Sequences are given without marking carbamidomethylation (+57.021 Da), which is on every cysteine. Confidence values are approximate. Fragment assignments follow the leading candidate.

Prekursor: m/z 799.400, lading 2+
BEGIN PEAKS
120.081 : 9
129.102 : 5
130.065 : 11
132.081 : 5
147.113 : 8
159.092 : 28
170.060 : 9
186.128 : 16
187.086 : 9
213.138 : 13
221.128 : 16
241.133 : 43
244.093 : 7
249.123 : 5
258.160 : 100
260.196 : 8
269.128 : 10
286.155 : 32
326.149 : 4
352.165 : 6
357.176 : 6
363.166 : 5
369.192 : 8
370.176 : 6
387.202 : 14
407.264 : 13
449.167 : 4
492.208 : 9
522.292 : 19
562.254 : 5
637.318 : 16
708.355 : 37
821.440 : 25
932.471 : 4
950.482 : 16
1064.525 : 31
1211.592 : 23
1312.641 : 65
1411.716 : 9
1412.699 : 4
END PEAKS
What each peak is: {"y1 +K": 147.113, "y2 +L": 260.196, "y3 +F": 407.264, "y4 +D": 522.292, "y5 +D": 637.318, "y6 +A": 708.355, "y7 +I": 821.440, "y8 +E": 950.482, "y9 +N": 1064.525, "y10 +F": 1211.592, "y11 +T": 1312.641, "y12 +V": 1411.716, "b2 +WV": 286.155, "b3 +T": 387.202, "y1-18": 129.102, "y8-18": 932.471, "b3-18": 369.192, "a2": 258.160, "int. TF-28": 221.128, "int. NE": 244.093, "int. TF": 249.123, "int. NEI": 357.176, "int. TFN": 363.166, "int. ADDF": 449.167, "int. TFNE": 492.208, "imm(F)": 120.081, "imm(W)": 159.092}
Best candidate: WVTFNEIADDFLK
Confidence: very strong, 99%
Calculated mass: 1596.7824 Da; Share of listed intensity explained: 79%; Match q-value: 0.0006; Source protein: Peptidoglycan deacetylase (pgdA, O25080); Location: 275-287; Protein's organism: Helicobacter pylori; Measured neutral mass: 1596.785 Da; Residues whose order the peaks leave open: none

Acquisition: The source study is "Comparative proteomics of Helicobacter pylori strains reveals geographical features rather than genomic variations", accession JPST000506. Sample details: organism: Helicobacter pylori. The digest was prepared with trypsin.